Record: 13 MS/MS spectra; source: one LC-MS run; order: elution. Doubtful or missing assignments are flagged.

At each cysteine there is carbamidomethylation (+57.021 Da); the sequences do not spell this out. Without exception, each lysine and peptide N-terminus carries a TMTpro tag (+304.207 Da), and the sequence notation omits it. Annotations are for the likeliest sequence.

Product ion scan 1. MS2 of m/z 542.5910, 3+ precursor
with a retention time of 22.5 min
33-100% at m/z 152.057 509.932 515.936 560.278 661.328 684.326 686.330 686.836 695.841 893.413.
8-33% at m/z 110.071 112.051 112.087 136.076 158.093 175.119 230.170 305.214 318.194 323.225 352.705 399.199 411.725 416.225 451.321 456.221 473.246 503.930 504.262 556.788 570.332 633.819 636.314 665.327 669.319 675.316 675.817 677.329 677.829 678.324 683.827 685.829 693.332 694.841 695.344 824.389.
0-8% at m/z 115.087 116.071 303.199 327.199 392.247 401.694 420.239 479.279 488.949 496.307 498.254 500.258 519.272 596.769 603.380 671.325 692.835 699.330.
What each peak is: [(509.932, "prec-H3PO4+++"), (560.278, "y(6)"), (893.413, "y(9)-H3PO4"), (661.328, "y(7)"), (175.119, "y(1)"), (824.389, "y(8)"), (473.246, "y(5)"), (352.705, "b(4)-H3PO4++"), (416.225, "y(4)"), (112.087, "Imm-R-NH3"), (318.194, "b(3)++"), (136.076, "Imm-Y"), (305.214, "cleaved tag"), (399.199, "y(4)-NH3"), (158.093, "y(1)-NH3"), (556.788, "b(8)-H3PO4++"), (456.221, "y(5)-NH3"), (633.819, "b(10)-H3PO4++"), (401.694, "b(4)++"), (479.279, "b(2)"), (392.247, "b(1)"), (596.769, "b(8)-H2O++")]
Ranked matches:
- SSRS[Phospho]YTSGPGSR (near certain, 99%)
Modifications: phosphorylation on S4
Elemental formula: C57[13C]7H106N19[15N]2O26P
Theoretical neutral mass: 1624.7531 Da
Precursor error: -1.2 ppm
Bond coverage: 9 of 11

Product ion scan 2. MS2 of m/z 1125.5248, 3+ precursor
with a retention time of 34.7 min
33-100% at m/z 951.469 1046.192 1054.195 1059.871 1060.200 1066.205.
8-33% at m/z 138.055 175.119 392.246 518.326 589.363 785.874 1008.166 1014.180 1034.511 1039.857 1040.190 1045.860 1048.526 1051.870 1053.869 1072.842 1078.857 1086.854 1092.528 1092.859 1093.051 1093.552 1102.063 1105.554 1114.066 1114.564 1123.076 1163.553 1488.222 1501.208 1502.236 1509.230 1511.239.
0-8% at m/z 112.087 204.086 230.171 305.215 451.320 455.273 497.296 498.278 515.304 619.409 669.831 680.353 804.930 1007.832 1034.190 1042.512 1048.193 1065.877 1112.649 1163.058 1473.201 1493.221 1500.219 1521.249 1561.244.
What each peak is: [(175.119, "y(1)"), (1163.553, "b(11)-H2O"), (392.246, "b(1)"), (1163.058, "y(20)-H3PO4++"), (515.304, "y(4)"), (1112.649, "y(9)"), (497.296, "y(4)-H2O"), (498.278, "y(4)-NH3"), (112.087, "Imm-R-NH3"), (680.353, "b(5)"), (305.215, "cleaved tag")]
Ranked matches:
- SGSGSVGNGSSRYS[Phospho]PSQNS[Phospho]PIHHIPSRR at M+2 (long shot, 15%)
- SGSGSVGNGS[Phospho]SRYSPSQNS[Phospho]PIHHIPSRR at M+2 (long shot, 5%)
- SGSGSVGNGSS[Phospho]RYSPSQNS[Phospho]PIHHIPSRR at M+2 (long shot, 5%)
- SGSGSVGNGSSRYSPS[Phospho]QNS[Phospho]PIHHIPSRR at M+2 (long shot, 5%)

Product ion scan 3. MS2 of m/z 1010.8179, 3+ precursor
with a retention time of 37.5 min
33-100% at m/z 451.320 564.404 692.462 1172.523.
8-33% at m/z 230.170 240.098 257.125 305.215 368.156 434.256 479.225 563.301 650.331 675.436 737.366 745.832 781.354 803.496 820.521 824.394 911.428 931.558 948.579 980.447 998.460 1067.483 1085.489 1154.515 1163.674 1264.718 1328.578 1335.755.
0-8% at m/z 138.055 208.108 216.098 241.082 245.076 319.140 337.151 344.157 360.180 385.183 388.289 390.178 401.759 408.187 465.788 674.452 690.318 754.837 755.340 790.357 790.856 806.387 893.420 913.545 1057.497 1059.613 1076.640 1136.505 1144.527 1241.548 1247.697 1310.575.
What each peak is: [(451.320, "y(1)"), (564.404, "y(2)"), (1172.523, "b(9)"), (692.462, "y(3)"), (820.521, "y(4)"), (1328.578, "b(11)-H3PO4"), (1085.489, "b(8)"), (1154.515, "b(9)-H2O"), (998.460, "b(7)"), (948.579, "y(5)"), (824.394, "b(5)"), (911.428, "b(6)"), (675.436, "y(3)-NH3"), (1067.483, "b(8)-H2O"), (1163.674, "y(7)"), (803.496, "y(4)-NH3"), (737.366, "b(4)"), (931.558, "y(5)-NH3"), (650.331, "b(3)"), (257.125, "int QQ"), (563.301, "b(2)"), (434.256, "b(1)"), (1335.755, "y(9)"), (1264.718, "y(8)"), (305.215, "cleaved tag"), (980.447, "b(7)-H2O"), (1241.548, "b(10)-H2O"), (1059.613, "y(6)-NH3"), (893.420, "b(6)-H2O"), (1076.640, "y(6)"), (1144.527, "a(9)"), (216.098, "int SQ"), (1057.497, "a(8)"), (1247.697, "y(8)-NH3"), (806.387, "b(5)-H2O"), (385.183, "int QQQ"), (344.157, "int SQQ"), (674.452, "y(3)-H2O")]
Ranked matches:
- EESSSSSSSSS[Phospho]PTAATSQQQQLK (likely, 80%)
- EESSSSSSSSSPT[Phospho]AATSQQQQLK (long shot, 10%)
- EESSSSSSSS[Phospho]SPTAATSQQQQLK (long shot, 10%)

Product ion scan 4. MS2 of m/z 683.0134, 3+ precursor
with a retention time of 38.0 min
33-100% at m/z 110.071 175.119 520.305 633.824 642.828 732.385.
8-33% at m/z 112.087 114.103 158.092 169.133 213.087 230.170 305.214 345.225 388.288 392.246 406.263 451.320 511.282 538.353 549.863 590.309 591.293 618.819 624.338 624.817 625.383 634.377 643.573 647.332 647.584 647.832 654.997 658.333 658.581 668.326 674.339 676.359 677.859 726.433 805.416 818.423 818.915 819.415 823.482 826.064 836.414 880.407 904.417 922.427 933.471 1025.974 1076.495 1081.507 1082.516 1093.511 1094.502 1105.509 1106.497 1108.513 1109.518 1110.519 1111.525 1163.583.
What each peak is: [(732.385, "b(4)"), (520.305, "b(2)"), (451.320, "y(1)"), (625.383, "y(3)"), (538.353, "y(2)"), (305.214, "cleaved tag"), (392.246, "b(1)"), (726.433, "y(4)"), (511.282, "y(7)-H3PO4++"), (658.333, "y(9)++"), (823.482, "y(5)")]
Ranked matches:
- SQPDPVDT[Phospho]PTSSK (near certain, 99%)
Modifications: phosphorylation on T8
Elemental formula: C72[13C]14H142N17[15N]4O33P
Theoretical neutral mass: 2046.0168 Da
Precursor error: +0.8 ppm
Bond coverage: 8 of 12

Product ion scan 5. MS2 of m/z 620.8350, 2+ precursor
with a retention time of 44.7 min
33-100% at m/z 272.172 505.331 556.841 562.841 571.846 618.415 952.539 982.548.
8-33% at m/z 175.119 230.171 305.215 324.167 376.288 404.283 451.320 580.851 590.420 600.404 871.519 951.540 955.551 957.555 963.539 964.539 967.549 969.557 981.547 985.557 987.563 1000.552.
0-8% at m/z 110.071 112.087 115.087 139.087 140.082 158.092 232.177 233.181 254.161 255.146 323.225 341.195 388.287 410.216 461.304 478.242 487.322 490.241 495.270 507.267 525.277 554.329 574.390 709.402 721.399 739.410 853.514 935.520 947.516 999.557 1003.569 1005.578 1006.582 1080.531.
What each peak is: [(272.172, "y(2)"), (571.846, "prec-H3PO4++"), (618.415, "b(3)"), (505.331, "b(2)"), (175.119, "y(1)"), (404.283, "b(1)"), (871.519, "b(6)-H3PO4"), (600.404, "b(3)-H2O"), (305.215, "cleaved tag"), (376.288, "a(1)"), (590.420, "a(3)"), (255.146, "y(2)-NH3"), (487.322, "b(2)-H2O"), (525.277, "y(5)-H3PO4"), (739.410, "y(7)-H3PO4"), (112.087, "Imm-R-NH3"), (341.195, "y(3)-H3PO4"), (254.161, "y(2)-H2O"), (158.092, "y(1)-NH3")]
Ranked matches:
- VTLPSS[Phospho]PR (very likely, 95%)
Modifications: phosphorylation on S6
Elemental formula: C45[13C]7H91N12[15N]2O18P
Theoretical neutral mass: 1239.6549 Da
Precursor error: +0.4 ppm
Bond coverage: 5 of 7

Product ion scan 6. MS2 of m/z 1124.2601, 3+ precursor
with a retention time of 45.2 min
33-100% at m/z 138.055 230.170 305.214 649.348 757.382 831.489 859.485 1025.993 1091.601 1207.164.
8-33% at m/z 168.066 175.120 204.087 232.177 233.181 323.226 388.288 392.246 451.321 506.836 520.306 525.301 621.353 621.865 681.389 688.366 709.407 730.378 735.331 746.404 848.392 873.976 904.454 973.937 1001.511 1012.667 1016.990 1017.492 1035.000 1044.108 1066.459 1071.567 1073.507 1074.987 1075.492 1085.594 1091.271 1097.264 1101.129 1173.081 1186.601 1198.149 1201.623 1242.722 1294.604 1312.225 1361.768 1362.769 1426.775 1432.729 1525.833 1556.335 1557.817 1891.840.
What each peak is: [(1091.601, "prec-H3PO4+++ 13C"), (649.348, "b(3)"), (859.485, "b(5)"), (305.214, "cleaved tag"), (831.489, "a(5)"), (1207.164, "y(13)-H3PO4++"), (1091.271, "prec-H3PO4+++"), (451.321, "y(1)"), (1012.667, "y(3)"), (520.306, "b(2)"), (1242.722, "y(5)"), (392.246, "b(1)"), (1186.601, "b(8)"), (621.353, "a(3)"), (1312.225, "y(15)-H3PO4++"), (506.836, "y(3)++"), (746.404, "b(4)"), (1071.567, "b(7)"), (873.976, "b(10)++"), (621.865, "y(5)++"), (1525.833, "y(8)-H3PO4"), (1426.775, "y(7)-H3PO4")]
Ranked matches:
- SQEPIPDDQKVS[Phospho]DDDKEK at M+1 (near certain, 99%)
Modifications: phosphorylation on S12
Elemental formula: C117[13C]28H238N27[15N]8O52P
Theoretical neutral mass: 3368.7495 Da
Bond coverage: 11 of 17

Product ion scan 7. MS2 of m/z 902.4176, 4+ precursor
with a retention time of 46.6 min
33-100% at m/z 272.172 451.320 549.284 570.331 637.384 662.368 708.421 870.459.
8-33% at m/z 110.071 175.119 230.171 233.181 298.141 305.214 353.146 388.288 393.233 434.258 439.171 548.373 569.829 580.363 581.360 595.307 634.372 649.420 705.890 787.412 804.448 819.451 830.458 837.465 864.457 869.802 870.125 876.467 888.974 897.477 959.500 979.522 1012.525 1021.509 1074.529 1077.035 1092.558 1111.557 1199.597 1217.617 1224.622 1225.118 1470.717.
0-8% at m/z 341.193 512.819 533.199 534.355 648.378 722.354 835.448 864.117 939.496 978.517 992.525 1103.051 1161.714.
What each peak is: [(637.384, "y(3)"), (662.368, "b(3)"), (451.320, "y(1)"), (549.284, "b(2)"), (708.421, "y(4)"), (959.500, "b(6)"), (830.458, "b(5)"), (580.363, "y(2)"), (1074.529, "y(14)-H3PO4++"), (305.214, "cleaved tag"), (595.307, "y(9)-H3PO4++"), (837.465, "y(5)"), (434.258, "b(1)"), (634.372, "a(3)"), (298.141, "int PAE"), (819.451, "y(5)-H2O"), (1092.558, "y(8)-H3PO4"), (1021.509, "y(7)-H3PO4"), (534.355, "int TK")]
Ranked matches:
- EDLPAENGETKTEES[Phospho]PAS[Phospho]DEAGEK at M+1 (likely, 80%)
- EDLPAENGETKT[Phospho]EESPAS[Phospho]DEAGEK at M+1 (long shot, 10%)
- EDLPAEN[Deamidated]GET[Phospho]KT[Phospho]EESPASDEAGEK (long shot, 5%)

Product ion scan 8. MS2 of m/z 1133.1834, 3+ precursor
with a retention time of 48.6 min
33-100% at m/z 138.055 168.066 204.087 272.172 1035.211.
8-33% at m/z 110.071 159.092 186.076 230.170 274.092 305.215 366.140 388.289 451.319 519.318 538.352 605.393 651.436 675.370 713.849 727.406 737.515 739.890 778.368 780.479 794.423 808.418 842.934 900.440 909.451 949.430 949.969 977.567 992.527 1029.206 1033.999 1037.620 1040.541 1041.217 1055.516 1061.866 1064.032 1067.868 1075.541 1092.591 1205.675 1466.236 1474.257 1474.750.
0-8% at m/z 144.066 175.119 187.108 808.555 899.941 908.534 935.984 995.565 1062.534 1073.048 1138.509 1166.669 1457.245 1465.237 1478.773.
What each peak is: [(538.352, "y(2)"), (451.319, "y(1)"), (1037.620, "b(4)"), (305.215, "cleaved tag"), (1092.591, "y(7)-H3PO4"), (651.436, "y(3)"), (977.567, "y(6)-H3PO4"), (808.418, "b(9)-H3PO4++"), (737.515, "b(1)"), (780.479, "y(4)"), (110.071, "Imm-H"), (1205.675, "y(8)-H3PO4"), (1075.541, "y(6)"), (739.890, "b(8)-H3PO4++"), (1055.516, "b(13)-H3PO4++"), (675.370, "b(7)-H3PO4++"), (949.430, "b(11)-H3PO4++"), (519.318, "b(4)++"), (1478.773, "b(8)-H3PO4"), (1166.669, "b(5)"), (908.534, "y(5)"), (808.555, "b(2)")]
Ranked matches:
- KANDES[Phospho]NEHS[Phospho]DVIDS[Phospho]QELSK (very likely, 95%)
Modifications: phosphorylation on S6, phosphorylation on S10 and phosphorylation on S15
Elemental formula: C114[13C]21H223N30[15N]6O58P3
Theoretical neutral mass: 3396.5346 Da
Precursor error: -1.8 ppm
Bond coverage: 10 of 19

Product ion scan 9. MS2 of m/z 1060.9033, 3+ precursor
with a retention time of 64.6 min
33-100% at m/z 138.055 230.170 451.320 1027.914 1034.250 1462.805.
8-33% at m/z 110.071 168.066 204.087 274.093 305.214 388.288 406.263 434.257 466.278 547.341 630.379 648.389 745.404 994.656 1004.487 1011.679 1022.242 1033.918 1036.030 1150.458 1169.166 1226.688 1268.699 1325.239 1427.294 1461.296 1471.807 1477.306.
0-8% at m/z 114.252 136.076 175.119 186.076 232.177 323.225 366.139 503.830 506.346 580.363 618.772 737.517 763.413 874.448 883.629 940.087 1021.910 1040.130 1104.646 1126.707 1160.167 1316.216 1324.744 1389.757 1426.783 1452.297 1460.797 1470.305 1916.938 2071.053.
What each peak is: [(1027.914, "prec-H3PO4+++"), (451.320, "y(1)"), (1011.679, "y(3)"), (434.257, "b(1)"), (745.404, "b(4)-H3PO4"), (305.214, "cleaved tag"), (630.379, "b(3)-H3PO4"), (1036.030, "b(15)-H3PO4++"), (1169.166, "y(14)++"), (1325.239, "y(17)-H3PO4++ 13C"), (547.341, "b(2)"), (1226.688, "y(15)++"), (994.656, "y(3)-NH3"), (406.263, "a(1)"), (2071.053, "b(15)-H3PO4"), (874.448, "b(5)-H3PO4"), (1040.130, "y(12)++"), (1126.707, "y(4)"), (1160.167, "y(14)-H2O++"), (1104.646, "y(13)++"), (1316.216, "b(17)-H3PO4++"), (883.629, "y(2)"), (506.346, "y(3)++"), (1324.744, "y(17)-H3PO4++"), (940.087, "y(10)++")]
Ranked matches:
- ELT[Phospho]DEEAERLQLEIDQKK at M+1 (near certain, 99%)
Modifications: phosphorylation on T3
Elemental formula: C116[13C]21H231N28[15N]6O48P
Theoretical neutral mass: 3178.6944 Da
Bond coverage: 11 of 17

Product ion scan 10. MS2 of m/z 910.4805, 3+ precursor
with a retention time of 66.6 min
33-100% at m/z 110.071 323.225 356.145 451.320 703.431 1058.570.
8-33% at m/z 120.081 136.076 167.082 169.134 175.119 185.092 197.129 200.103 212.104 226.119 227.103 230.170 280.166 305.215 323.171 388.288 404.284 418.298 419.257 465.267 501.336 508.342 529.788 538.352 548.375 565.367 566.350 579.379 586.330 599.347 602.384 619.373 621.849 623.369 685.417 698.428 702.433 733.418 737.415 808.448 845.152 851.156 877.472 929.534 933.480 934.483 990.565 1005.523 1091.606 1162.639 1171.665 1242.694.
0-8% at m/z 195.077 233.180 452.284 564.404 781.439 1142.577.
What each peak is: [(703.431, "b(4)"), (451.320, "y(1)"), (1058.570, "b(7)"), (356.145, "int PEE"), (877.472, "y(6)-H3PO4"), (305.215, "cleaved tag"), (1242.694, "b(9)"), (623.369, "y(3)"), (1162.639, "y(9)-H3PO4"), (501.336, "b(2)"), (602.384, "b(3)"), (737.415, "y(4)"), (1091.606, "y(8)-H3PO4"), (227.103, "int PE"), (685.417, "b(4)-H2O"), (1171.665, "b(8)"), (929.534, "b(6)"), (808.448, "y(5)"), (200.103, "int AQ"), (566.350, "y(2)")]
Ranked matches:
- PVTTPEEIAQVATIS[Phospho]ANGDK (near certain, 98%)
Modifications: phosphorylation on S15
Elemental formula: C103[13C]14H196N25[15N]4O42P
Theoretical neutral mass: 2728.4181 Da
Precursor error: +0.6 ppm
Bond coverage: 12 of 19

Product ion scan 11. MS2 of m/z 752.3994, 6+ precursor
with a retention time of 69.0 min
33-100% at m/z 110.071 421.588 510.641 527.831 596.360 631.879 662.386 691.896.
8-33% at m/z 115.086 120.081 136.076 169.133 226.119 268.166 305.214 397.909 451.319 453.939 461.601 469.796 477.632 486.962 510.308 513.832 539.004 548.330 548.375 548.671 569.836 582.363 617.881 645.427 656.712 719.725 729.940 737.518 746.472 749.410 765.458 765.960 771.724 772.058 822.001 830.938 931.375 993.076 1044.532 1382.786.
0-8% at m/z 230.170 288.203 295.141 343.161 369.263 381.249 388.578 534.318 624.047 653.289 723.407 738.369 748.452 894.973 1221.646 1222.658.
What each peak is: [(691.896, "y(9)++"), (510.641, "b(9)+++"), (631.879, "b(6)++"), (596.360, "b(5)++"), (421.588, "b(6)+++"), (527.831, "b(4)++"), (662.386, "b(13)+++"), (110.071, "Imm-H"), (486.962, "b(8)+++"), (397.909, "b(5)+++"), (451.319, "y(1)"), (765.960, "b(9)++ 13C"), (645.427, "y(3)"), (993.076, "b(13)++"), (765.458, "b(9)++"), (749.410, "y(10)++"), (569.836, "y(7)++"), (729.940, "b(8)++"), (822.001, "b(10)++"), (268.166, "int APV"), (226.119, "int PQ"), (548.375, "y(2)"), (469.796, "y(5)++"), (830.938, "y(11)++"), (136.076, "Imm-Y"), (120.081, "Imm-F"), (737.518, "b(1)"), (461.601, "y(9)+++"), (1382.786, "y(9)"), (305.214, "cleaved tag"), (1044.532, "y(15)-H3PO4++"), (453.939, "b(7)+++"), (343.161, "int LND"), (894.973, "y(12)++"), (624.047, "b(12)+++"), (381.249, "int PVAL"), (369.263, "b(1)++"), (534.318, "y(6)++"), (738.369, "int PFAEHR")]
Ranked matches:
- KPGYHAPVALLNDIPQS[Phospho]TEQYDPFAEHRPPK at M+1 (toss-up, 60%)
- KPGYHAPVALLNDIPQST[Phospho]EQYDPFAEHRPPK at M+1 (long shot, 30%)
- KPGYHAPVALLNDIPQSTEQY[Phospho]DPFAEHRPPK at M+1 (long shot, 5%)

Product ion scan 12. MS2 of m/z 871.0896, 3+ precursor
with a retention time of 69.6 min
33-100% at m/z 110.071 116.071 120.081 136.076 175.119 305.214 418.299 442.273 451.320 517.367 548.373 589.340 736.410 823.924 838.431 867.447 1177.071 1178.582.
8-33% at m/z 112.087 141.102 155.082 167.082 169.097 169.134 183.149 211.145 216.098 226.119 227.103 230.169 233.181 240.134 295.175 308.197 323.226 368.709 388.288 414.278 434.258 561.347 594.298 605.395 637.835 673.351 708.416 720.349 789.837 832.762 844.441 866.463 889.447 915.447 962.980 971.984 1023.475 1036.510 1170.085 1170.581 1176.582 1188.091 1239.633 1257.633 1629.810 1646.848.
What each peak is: [(838.431, "prec-H3PO4+++"), (120.081, "Imm-F"), (110.071, "Imm-H"), (442.273, "b(1)"), (823.924, "y(15)-H3PO4++"), (175.119, "y(1)"), (136.076, "Imm-Y"), (867.447, "b(4)"), (305.214, "cleaved tag"), (589.340, "b(2)"), (736.410, "b(3)"), (169.097, "int AP"), (183.149, "int PL-CO"), (1036.510, "y(18)-H3PO4++"), (1170.581, "b(18)-H3PO4++ 13C"), (1646.848, "y(15)-H3PO4"), (637.835, "y(11)-H3PO4++"), (414.278, "a(1)"), (368.709, "b(3)++"), (155.082, "int PG"), (211.145, "int PL"), (720.349, "y(6)-H3PO4"), (962.980, "y(17)-H3PO4++"), (889.447, "y(16)-H3PO4++"), (141.102, "int AP-CO"), (673.351, "y(12)-H3PO4++"), (594.298, "y(4)"), (1170.085, "b(18)-H3PO4++"), (295.175, "b(2)++"), (1239.633, "b(8)"), (561.347, "a(2)"), (708.416, "a(3)"), (112.087, "Imm-R-NH3")]
Ranked matches:
- HFFMPGFAPLTSRGS[Phospho]QQYR (likely, 75%)
- HFFMPGFAPLTS[Phospho]RGSQQYR (long shot, 10%)

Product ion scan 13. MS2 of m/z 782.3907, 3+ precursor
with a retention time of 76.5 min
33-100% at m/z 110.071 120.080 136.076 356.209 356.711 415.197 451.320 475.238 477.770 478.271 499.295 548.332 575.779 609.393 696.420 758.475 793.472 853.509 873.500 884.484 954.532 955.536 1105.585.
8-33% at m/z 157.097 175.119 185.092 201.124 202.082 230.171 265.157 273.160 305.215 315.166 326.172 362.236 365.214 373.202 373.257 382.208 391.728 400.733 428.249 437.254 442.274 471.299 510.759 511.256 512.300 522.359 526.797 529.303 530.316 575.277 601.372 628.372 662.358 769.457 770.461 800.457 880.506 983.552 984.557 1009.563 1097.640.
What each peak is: [(136.076, "Imm-Y"), (475.238, "b(6)++"), (499.295, "b(2)"), (110.071, "Imm-H"), (884.484, "y(8)-H3PO4"), (575.779, "b(8)++ 13C"), (511.256, "b(7)++ 13C"), (984.557, "y(9)-H3PO4 13C"), (373.257, "y(3)"), (575.277, "b(8)++"), (983.552, "y(9)-H3PO4"), (175.119, "y(1)"), (305.215, "cleaved tag"), (382.208, "b(4)++"), (662.358, "b(3)"), (770.461, "y(7)-H3PO4 13C"), (471.299, "a(2)"), (362.236, "b(1)"), (510.759, "b(7)++"), (601.372, "y(5)"), (769.457, "y(7)-H3PO4"), (373.202, "b(4)-H2O++")]
Ranked matches:
- GHYTEGAELVDS[Phospho]VLDVVR at M+2 (near certain, 99%)
Modifications: phosphorylation on S12
Elemental formula: C93[13C]7H161N24[15N]2O36P
Theoretical neutral mass: 2342.1480 Da
Bond coverage: 10 of 17

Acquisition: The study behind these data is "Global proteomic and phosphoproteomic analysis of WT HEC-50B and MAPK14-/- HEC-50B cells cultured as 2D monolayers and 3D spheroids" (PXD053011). Source species: Homo sapiens. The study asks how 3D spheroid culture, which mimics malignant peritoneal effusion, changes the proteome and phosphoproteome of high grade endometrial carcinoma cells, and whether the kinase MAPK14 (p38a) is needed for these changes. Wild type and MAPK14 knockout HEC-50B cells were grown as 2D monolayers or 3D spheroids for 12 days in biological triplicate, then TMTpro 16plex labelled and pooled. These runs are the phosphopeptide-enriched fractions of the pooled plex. Experimental condition: strain: HEC-50B; material: cells; time: 12 days culture; extract: phosphopeptides (Fe-NTA enrichment); mixed conditions: wild type and MAPK14 knockout, 2D monolayer and 3D spheroid; fraction: 2. Peptides were produced with trypsin as the protease. Mass spectrometer Orbitrap Exploris 480, fragmentation HCD.